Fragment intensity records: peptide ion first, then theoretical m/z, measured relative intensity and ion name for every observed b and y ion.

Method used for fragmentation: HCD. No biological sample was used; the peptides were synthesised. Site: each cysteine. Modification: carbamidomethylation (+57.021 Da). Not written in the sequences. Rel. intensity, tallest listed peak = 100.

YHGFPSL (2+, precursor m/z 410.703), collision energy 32
110.071 16 imm H
132.102 73 y1
219.134 22 y2
301.130 100 b2
301.640 4 b5^2
316.187 7 y3
358.151 100 b3
505.219 84 b4
602.272 4 b5
689.304 9 b6

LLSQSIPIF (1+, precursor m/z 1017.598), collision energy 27
227.175 24 b2
279.170 16 y2
314.207 36 b3
376.223 100 y3
442.266 24 b4
489.307 17 y4
529.298 85 b5
642.382 45 b6
704.398 1 y6
739.435 5 b7
852.519 3 b8

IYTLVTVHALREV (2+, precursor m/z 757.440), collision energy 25
277.155 24 b2
362.709 2 y6^2
378.202 37 b3
403.230 14 y3
462.767 8 y8^2
491.286 19 b4
512.301 10 y9^2
516.314 15 y4
568.843 18 y10^2
587.351 30 y5
590.355 17 b5
619.367 72 y11^2
634.380 31 b11^2
691.403 8 b6
698.901 27 b12^2
700.898 31 y12^2
724.410 68 y6
790.471 3 b7
823.478 30 y7
924.526 100 y8
927.530 10 b8
998.567 8 b9
1023.595 43 y9
1111.651 7 b10
1136.679 14 y10
1237.726 29 y11
1400.790 2 y12

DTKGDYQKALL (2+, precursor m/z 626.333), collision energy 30
132.102 12 y1
217.082 16 b2
245.186 47 y2
316.223 6 y3
345.177 6 b3
402.198 12 b4
404.677 2 b7^2
444.318 20 y4
468.725 11 b8^2
504.243 100 b9^2
517.225 21 b5
518.295 53 y9^2
560.785 79 b10^2
568.819 58 y10^2
572.377 4 y5
680.289 12 b6
735.440 10 y6
808.347 31 b7
850.467 5 y7
907.488 39 y8
936.442 27 b8
1007.479 23 b9
1035.583 9 y9
1120.563 6 b10